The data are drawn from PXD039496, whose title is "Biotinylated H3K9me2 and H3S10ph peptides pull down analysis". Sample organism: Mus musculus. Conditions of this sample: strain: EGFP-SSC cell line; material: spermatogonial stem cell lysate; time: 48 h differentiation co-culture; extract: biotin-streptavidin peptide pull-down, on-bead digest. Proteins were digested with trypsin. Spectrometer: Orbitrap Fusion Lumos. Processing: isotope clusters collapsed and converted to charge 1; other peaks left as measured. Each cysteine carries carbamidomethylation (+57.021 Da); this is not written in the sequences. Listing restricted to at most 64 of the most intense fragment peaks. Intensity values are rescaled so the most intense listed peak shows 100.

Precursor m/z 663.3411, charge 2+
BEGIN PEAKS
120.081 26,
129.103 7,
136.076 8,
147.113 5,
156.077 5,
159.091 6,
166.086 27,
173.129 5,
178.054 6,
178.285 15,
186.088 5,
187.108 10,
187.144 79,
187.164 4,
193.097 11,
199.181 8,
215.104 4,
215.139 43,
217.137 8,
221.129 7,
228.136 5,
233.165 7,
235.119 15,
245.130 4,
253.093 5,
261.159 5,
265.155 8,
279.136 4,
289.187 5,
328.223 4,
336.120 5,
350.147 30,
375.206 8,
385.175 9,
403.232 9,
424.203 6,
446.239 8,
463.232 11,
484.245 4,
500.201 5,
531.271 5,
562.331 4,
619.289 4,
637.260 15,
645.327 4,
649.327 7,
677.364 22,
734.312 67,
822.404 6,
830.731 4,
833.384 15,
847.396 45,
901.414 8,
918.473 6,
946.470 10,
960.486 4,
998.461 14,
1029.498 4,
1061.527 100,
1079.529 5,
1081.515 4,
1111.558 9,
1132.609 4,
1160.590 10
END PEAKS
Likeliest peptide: TILPHDPTADVF 99%
Theoretical neutral mass: 1324.6663 Da | Intensity explained: 55% | Bonds covered: 7 of 11 | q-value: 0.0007 | Source protein: Ribosome biogenesis protein BRX1 homolog (Brix1, Q9DCA5) | Location: 296-307 | Species: Mus musculus | Specificity: one end was not made by the enzyme
Fragment matches: y1 at 166.09; y2 at 265.16; y6 at 649.33; y8 at 901.41; y9 at 998.46; y10 at 1111.56; b2 at 215.14; b3 at 328.22; b5 at 562.33; b6 at 677.36; b10 at 1061.53; b10 2+ at 531.27; b11 at 1160.59; a2 at 187.14; int DV-CO at 187.11; int DV at 215.10; int PH at 235.12; int HD at 253.09; int PHD at 350.15; int DPTA at 385.18; int LPHD at 463.23; int PHDPTA at 619.29; immonium F at 120.08